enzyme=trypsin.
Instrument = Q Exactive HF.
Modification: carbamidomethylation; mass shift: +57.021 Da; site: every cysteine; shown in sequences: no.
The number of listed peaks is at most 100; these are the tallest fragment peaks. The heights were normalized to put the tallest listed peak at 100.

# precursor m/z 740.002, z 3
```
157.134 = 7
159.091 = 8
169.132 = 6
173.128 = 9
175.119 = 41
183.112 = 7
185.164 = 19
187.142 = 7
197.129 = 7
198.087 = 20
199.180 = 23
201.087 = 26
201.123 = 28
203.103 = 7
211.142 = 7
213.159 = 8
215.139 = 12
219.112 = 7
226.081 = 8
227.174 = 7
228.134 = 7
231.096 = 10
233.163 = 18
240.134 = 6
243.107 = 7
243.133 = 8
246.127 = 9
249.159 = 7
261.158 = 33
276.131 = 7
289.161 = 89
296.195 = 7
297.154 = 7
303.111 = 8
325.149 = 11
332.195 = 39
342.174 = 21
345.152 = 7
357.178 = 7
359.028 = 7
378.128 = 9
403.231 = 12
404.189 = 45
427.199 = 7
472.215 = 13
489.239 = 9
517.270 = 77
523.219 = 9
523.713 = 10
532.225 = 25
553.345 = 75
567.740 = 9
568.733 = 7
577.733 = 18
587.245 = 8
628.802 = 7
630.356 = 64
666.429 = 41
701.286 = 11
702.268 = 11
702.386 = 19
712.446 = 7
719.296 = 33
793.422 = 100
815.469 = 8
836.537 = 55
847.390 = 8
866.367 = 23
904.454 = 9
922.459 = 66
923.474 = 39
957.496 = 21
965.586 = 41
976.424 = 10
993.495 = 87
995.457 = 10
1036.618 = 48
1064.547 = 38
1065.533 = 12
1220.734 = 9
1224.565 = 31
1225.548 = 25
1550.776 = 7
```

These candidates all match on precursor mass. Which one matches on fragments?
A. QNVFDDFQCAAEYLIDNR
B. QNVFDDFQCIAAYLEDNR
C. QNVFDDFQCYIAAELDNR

A, which is QNVFDDFQCAAEYLIDNR.

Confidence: near certain
Annotated peaks:
  175.119 y1+
  289.161 y2+
  404.189 y3+
  517.270 y4+
  630.356 y5+
  793.422 y6+
  922.459 y7+
  993.495 y8+
  1064.547 y9+
  1224.565 y10+
  243.107 b2+
  342.174 b3+
  489.239 b4+
  719.296 b6+
  866.367 b7+
  904.454 y7-H2O+
  226.081 b2-NH3+
  325.149 b3-NH3+
  472.215 b4-NH3+
  587.245 b5-NH3+
  701.286 b6-H2O+
  702.268 b6-NH3+
  976.424 b8-H2O+
  199.180 internal LI-CO
  201.087 internal AE
  227.174 internal LI
  276.131 internal FQ
  303.111 internal CAA
  378.128 internal FDD